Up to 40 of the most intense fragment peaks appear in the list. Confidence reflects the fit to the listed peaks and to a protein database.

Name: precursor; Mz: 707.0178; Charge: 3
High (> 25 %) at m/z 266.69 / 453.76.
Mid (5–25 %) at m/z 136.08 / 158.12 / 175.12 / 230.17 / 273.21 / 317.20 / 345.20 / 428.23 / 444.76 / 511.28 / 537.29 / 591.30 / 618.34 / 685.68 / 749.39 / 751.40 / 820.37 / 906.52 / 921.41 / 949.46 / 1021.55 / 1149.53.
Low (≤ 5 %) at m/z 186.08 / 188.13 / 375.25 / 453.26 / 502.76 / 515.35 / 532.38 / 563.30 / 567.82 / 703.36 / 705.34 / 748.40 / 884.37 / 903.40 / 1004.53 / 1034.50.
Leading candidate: [TMT6plex]-DM[Oxidation]YNDTLN[Deamidated]GSTEK[TMT6plex]R
Match confidence: 99%
Mods: a TMT 6/10/11-plex tag on the N-terminus, oxidation on M2, deamidation on N8 and a TMT 6/10/11-plex tag on K13; Molecular formula: C82[13C]8H145N21[15N]2O33S; Theoretical neutral mass: 2118.0305 Da; Error: +0.5 ppm; Protein's organism: Mus musculus; Observed mass: 2118.032 Da
Peaks accounted for:
136.08	imm Y
175.12	y1+
230.17	cleaved tag
266.69	y2++
317.20	a1+
345.20	b1+
428.23	b2-CH4SO+
444.76	y6-H2O++
453.76	y6++
502.76	y7-NH3++
511.28	y7++
515.35	y2-NH3+
532.38	y2+
567.82	y8++
591.30	b3-CH4SO+
618.34	y9++
685.68	p-CH4SO+++
705.34	b4-CH4SO+
820.37	b5-CH4SO+
884.37	b5+
906.52	y6+
921.41	b6-CH4SO+
1004.53	y7-NH3+
1021.55	y7+
1034.50	b7-CH4SO+
1149.53	b8-CH4SO+

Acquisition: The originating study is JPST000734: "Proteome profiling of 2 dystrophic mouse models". Sampled organism(s): Mus musculus. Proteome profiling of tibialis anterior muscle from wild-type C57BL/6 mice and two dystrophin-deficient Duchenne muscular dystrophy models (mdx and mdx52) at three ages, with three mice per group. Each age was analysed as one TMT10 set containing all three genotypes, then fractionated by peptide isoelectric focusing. Sample details: strain: C57BL/6 background; material: tibialis anterior muscle; health: mixed: healthy and Duchenne muscular dystrophy models; time: 16 weeks of age; multiplexed genotypes: wild type, mdx, mdx52 (3 mice each); fraction: IEF fraction 17. For digestion, trypsin was used. The mass spectrometer used was Q Exactive, with HCD as the fragmentation method.